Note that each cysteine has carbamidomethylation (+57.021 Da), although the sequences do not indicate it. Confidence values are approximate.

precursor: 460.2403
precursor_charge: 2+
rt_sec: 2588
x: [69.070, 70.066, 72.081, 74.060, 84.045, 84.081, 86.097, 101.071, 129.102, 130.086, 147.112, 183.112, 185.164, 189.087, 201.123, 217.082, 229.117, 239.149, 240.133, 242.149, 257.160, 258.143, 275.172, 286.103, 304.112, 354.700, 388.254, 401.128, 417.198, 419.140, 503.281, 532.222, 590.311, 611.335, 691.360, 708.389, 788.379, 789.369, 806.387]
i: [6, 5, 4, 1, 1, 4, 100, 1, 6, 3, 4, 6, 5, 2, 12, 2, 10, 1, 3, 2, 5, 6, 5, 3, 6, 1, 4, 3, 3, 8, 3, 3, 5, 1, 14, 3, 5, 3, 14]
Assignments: {"y1": 147.11, "y2": 275.17, "y3": 388.25, "y4": 503.28, "y5": 590.31, "y6": 691.36, "y7": 806.39, "b2": 229.12, "b4": 417.20, "b5": 532.22, "y1-H2O": 129.10, "y1-NH3": 130.09, "y2-H2O": 257.16, "y2-NH3": 258.14, "y7-H2O": 788.38, "a2": 201.12, "int. TS": 189.09, "int. DT": 217.08, "int. LQ": 242.15, "int. DTS-H2O": 286.10, "int. DTS": 304.11, "int. DTSD": 419.14, "imm. T": 74.06, "imm. Q-NH3": 84.05, "imm. K-NH3": 84.08, "imm. L/I": 86.10, "imm. Q": 101.07}
Hits:
1. IDTSDLQK [0.99]
Modified residues: none
Calculated monoisotopic mass: 918.4658 Da
Intensity explained: 85%
Bonds covered: 7 of 7
Observed mass: 918.466 Da
Residues the ladder does not order: none

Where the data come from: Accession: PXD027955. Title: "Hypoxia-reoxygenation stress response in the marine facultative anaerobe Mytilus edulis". The sample derives from Mytilus edulis. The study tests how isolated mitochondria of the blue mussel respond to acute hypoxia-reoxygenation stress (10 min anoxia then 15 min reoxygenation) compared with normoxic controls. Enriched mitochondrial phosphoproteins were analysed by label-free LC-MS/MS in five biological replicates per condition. enzyme=trypsin. The peptides were measured on Q Exactive.